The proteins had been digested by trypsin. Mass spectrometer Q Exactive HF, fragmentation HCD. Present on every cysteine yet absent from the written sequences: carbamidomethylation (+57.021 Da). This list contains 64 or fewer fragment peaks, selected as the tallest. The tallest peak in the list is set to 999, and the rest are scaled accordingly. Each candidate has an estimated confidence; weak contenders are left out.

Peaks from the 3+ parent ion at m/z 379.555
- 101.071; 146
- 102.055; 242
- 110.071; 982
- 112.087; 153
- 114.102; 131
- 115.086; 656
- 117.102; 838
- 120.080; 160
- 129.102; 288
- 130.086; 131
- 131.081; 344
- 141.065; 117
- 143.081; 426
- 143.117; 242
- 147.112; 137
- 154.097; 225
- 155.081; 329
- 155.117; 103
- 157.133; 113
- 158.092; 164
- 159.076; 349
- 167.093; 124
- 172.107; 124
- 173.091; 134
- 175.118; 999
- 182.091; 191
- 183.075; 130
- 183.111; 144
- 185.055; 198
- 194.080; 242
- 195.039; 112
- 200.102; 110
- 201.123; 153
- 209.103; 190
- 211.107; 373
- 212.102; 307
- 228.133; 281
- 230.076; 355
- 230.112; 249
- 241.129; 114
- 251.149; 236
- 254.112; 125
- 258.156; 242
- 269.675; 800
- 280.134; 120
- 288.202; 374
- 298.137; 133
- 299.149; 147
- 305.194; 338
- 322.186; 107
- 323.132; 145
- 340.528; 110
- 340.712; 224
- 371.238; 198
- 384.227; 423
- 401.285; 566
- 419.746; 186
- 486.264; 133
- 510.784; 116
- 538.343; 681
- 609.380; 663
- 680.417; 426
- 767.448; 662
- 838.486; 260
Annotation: y1+ +R 175.118, y2+ +L 288.202, y3+ +L 401.285, y4+ +H 538.343, y4++ 269.675, y5+ +A 609.380, y5++ 305.194, y6+ +A 680.417, y6++ 340.712, y7+ +S 767.448, y7++ 384.227, y8+ +A 838.486, y8++ 419.746, b2+ +VQ 228.133, y1-NH3+ 158.092, y10-NH3++ 510.784, b2-NH3+ 211.107, int. AA-CO 115.086, int. AS-CO 131.081, int. AS-H2O 141.065, int. AA 143.081, int. AS 159.076, int. QA-CO 172.107, int. QA 200.102, int. AH 209.103, int. AAS-H2O 212.102, int. AAS 230.112, int. HL 251.149, int. AHL 322.186, imm. Q 101.071, imm. H 110.071, imm. R-NH3 112.087
Sequence: VQAASAAHLLR (firm)
Formula: C49H85N17O14
Matched intensity: 66%
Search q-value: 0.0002
Residues whose order the peaks leave open: V1-Q2